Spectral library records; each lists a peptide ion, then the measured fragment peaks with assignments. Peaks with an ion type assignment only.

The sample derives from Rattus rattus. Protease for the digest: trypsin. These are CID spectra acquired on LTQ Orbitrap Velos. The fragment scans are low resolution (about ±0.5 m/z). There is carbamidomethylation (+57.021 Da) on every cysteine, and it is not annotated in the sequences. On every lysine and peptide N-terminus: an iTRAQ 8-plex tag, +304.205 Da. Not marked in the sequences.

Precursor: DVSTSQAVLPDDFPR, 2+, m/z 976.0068
272.3 91 y(2)
419.3 809 y(3)
491.4 62 a(2)
519.4 153 b(2)
520.5 55 b(2) 13C
534.3 464 y(4)
535.3 125 y(4) 13C
606.4 197 b(3)
632.5 150 y(5)-NH3
689.5 157 b(4)-H2O
746.5 999 y(6)
747.5 262 y(6) 13C
766.7 84 a(5) or y(14)++
794.5 116 b(5)
859.7 639 y(7)
860.6 275 y(7) 13C
904.6 60 b(6)-H2O
922.6 263 b(6)
923.6 57 b(6) 13C
993.7 524 b(7)
994.7 109 b(7) 13C
1029.7 286 y(9)
1030.6 148 y(9) 13C
1075.8 102 b(8)-NH3
1092.7 594 b(8)
1093.8 232 b(8) 13C
1205.8 385 b(9)
1244.8 253 y(11)
1245.6 153 y(11) 13C
1328.9 102 y(12)-NH3
1345.9 211 y(12)
1346.8 103 y(12) 13C
1417.9 156 b(11)
1419.0 54 b(11) 13C
1432.9 312 y(13)
1433.9 256 y(13) 13C
1531.9 263 y(14)
1532.9 600 b(12)
1533.9 364 b(12) 13C
Probability: 0.99

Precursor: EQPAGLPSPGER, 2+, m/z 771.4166
434.3 349 b(1)
435.3 51 b(1) 13C
441.3 67 y(4)-NH3
458.3 103 y(4)
534.4 68 a(2)
562.3 532 b(2)
563.3 82 b(2) 13C
625.4 43 y(6)-NH3
642.4 456 y(6)
643.4 119 y(6) 13C
730.6 111 b(4)
787.5 122 b(5)
812.5 126 y(8)
813.6 41 y(8) 13C
872.6 111 a(6)
900.6 230 b(6)
901.6 83 b(6) 13C
962.6 52 y(10)-H2O
980.6 999 y(10)
981.6 401 y(10) 13C
1066.7 33 b(8)-H2O
1084.7 67 b(8)
1085.6 32 b(8) 13C
1090.6 79 y(11)-H2O
1091.6 182 y(11)-NH3
1092.6 71 y(11)-NH3 13C
1108.6 282 y(11)
1109.6 156 y(11) 13C
1367.7 46 b(11)
Probability: 0.99

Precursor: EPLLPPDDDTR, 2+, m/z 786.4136
276.2 999 y(2)
391.4 30 y(3)
406.4 25 a(1)
434.3 520 b(1)
435.4 64 b(1) 13C
506.2 68 y(4)
616.4 21 a(3)
644.5 116 b(3)
645.5 21 b(3) 13C
729.6 61 a(4)
757.6 336 b(4)
758.6 111 b(4) 13C
815.5 422 y(7)
816.5 133 y(7) 13C
928.5 32 y(8)
929.6 13 y(8) 13C
1066.7 34 b(7)
1067.6 10 b(7) 13C
1138.7 495 y(10)
1139.7 243 y(10) 13C
1296.7 61 b(9)
1297.8 57 b(9) 13C
Probability: 0.99

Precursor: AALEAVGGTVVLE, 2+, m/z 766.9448
243.2 22 y(2)-H2O
261.2 999 y(2)
360.2 46 y(3)
459.3 13 y(4)
599.4 12 y(6)-H2O
656.4 19 y(7)-H2O
674.4 82 y(7)
675.4 29 y(7) 13C
689.6 66 b(4)
844.6 23 y(9)
859.7 254 b(6)
860.6 43 b(6) 13C
916.7 29 b(7)
1056.7 45 b(9)-H2O
1074.6 29 b(9)
1155.7 35 b(10)-H2O
1156.8 21 b(10)-H2O 13C
1173.7 42 b(10)
1174.7 24 b(10) 13C
1272.8 79 b(11)
1273.9 24 b(11) 13C
Probability: 0.99